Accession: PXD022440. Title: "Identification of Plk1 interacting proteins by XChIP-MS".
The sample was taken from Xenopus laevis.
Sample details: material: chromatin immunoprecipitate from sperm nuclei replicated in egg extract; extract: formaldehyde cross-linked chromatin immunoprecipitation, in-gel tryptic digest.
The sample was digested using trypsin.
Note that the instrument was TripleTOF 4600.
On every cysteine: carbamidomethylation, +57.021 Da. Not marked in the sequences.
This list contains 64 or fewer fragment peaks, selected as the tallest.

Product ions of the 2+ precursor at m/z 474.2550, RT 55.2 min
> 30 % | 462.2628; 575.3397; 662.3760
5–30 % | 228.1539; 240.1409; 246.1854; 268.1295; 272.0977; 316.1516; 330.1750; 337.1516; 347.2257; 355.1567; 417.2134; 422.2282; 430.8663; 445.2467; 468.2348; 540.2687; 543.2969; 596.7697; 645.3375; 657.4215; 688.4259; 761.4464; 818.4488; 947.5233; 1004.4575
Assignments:
246.1854  y2
268.1295  b3-H2O
316.1516  int(SLD)
347.2257  y3
355.1567  b4-H2O
462.2628  y4
575.3397  y5
645.3375  y6-NH3
662.3760  y6
761.4464  y7
818.4488  y8
Leading candidate: EGVSLDTVK
Probability: 99%
Modified residues: none
Monoisotopic mass: 946.4971 Da
Precursor error: -1.8 ppm
Precursor neutral mass: 946.495 Da
Order not fixed by the main ion series: V8-K9